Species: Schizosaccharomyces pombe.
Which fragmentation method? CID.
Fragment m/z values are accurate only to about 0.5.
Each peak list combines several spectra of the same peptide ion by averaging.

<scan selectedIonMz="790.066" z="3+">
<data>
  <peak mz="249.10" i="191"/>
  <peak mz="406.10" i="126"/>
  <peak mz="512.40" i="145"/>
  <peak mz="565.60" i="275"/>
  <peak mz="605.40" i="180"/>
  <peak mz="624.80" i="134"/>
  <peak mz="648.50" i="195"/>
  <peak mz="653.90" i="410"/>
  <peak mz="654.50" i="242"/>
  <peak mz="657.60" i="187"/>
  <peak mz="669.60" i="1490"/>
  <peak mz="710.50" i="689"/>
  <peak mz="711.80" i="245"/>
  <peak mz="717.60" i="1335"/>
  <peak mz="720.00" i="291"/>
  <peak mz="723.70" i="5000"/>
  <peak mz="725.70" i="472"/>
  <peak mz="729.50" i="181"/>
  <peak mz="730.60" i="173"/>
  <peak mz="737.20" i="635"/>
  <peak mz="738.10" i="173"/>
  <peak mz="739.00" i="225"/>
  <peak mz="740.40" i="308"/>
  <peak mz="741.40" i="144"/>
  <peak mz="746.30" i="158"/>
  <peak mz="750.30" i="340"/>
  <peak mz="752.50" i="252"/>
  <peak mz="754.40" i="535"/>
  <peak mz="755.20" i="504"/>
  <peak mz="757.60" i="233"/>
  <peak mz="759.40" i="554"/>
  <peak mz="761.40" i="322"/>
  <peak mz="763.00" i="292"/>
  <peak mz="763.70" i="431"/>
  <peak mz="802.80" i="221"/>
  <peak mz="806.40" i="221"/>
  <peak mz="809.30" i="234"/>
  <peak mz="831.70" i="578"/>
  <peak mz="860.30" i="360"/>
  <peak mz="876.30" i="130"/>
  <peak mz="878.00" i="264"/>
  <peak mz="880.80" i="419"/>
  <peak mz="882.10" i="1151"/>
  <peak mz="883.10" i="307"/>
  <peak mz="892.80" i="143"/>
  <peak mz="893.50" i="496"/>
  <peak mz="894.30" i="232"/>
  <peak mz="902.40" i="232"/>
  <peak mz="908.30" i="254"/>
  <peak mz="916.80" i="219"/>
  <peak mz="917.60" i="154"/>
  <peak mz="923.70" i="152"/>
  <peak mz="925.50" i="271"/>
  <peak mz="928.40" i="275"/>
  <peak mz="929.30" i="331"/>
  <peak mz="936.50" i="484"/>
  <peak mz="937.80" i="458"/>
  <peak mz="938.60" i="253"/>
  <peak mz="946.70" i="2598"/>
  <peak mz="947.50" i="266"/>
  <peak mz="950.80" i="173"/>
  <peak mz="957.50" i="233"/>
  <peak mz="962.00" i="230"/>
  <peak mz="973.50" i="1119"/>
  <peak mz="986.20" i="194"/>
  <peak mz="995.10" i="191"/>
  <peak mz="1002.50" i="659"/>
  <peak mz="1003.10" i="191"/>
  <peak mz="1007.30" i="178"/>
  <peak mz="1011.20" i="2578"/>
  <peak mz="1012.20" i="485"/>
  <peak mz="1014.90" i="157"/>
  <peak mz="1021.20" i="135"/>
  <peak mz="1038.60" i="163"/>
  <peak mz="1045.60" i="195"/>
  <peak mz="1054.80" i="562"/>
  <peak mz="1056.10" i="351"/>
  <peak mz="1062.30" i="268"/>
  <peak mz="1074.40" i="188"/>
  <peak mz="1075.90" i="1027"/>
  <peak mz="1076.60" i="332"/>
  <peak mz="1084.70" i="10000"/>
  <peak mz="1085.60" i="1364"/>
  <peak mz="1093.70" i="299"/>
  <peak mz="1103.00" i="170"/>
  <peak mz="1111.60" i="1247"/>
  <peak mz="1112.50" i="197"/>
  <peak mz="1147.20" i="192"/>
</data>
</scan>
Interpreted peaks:
893.50  y7
653.90  y10(2+)
710.50  y11(2+)
882.10  y14(2+)
946.70  y15(2+)
1011.20  y16(2+)
1084.70  y17(2+)
723.70  y17(3+)
973.50  b16(2+)
1111.60  b18(2+)
717.60  y17-H2O(3+)
1075.90  y17-H2O(2+) or y17-NH3(2+)
Putative peptide: SIFEETNQLHLYDQLNYLK
Estimated confidence: near certain, 99%
Lower-ranked matches: none close
Mods: none | Monoisotopic mass: 2367.1747 Da | Source protein: Probable UDP-N-acetylglucosamine pyrophosphorylase (uap1, O94617) | Position in protein: 10-28 | Residues whose order the peaks leave open: S1-I2, T6-Q8, H10-Y12, D13-N16, Y17-L18